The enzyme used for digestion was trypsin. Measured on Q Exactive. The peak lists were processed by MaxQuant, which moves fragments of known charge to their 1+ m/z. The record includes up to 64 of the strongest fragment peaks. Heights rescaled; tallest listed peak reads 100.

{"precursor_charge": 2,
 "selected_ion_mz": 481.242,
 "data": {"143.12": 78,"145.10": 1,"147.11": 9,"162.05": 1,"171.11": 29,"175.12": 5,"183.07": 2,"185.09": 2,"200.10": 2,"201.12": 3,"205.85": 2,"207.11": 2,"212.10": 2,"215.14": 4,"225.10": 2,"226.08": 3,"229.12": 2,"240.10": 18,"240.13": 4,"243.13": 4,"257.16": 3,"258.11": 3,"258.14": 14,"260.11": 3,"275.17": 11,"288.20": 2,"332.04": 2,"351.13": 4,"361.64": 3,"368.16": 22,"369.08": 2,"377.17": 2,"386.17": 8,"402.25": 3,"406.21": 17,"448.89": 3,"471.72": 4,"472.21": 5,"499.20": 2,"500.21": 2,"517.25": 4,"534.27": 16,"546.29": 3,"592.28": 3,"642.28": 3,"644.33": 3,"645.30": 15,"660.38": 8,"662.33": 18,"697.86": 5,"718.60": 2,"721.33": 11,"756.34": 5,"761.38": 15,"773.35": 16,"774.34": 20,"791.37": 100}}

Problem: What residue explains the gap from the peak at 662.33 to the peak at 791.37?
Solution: The gap comes to 129.04. The residue that fits is glutamate (E), residue mass 129.04.

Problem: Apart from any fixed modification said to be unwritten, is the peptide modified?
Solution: Negative.

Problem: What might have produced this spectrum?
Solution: AVEQQMQK
Conf.: near certain, 99%
Next best: none

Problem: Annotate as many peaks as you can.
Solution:
791.37,y_6
143.12,a_2
171.11,b_2
368.16,int. EQQ-H2O
774.34,y_6-NH3
240.10,int. EQ-H2O
662.33,y_5
406.21,y_3
773.35,y_6-H2O
534.27,y_4
645.30,y_5-NH3
258.14,y_2-NH3
275.17,y_2
147.11,y_1
386.17,int. EQQ
517.25,y_4-NH3
260.11,int. QM
258.11,int. EQ
201.12,int. VE-CO
257.16,y_2-H2O
229.12,int. VE

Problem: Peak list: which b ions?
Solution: b2.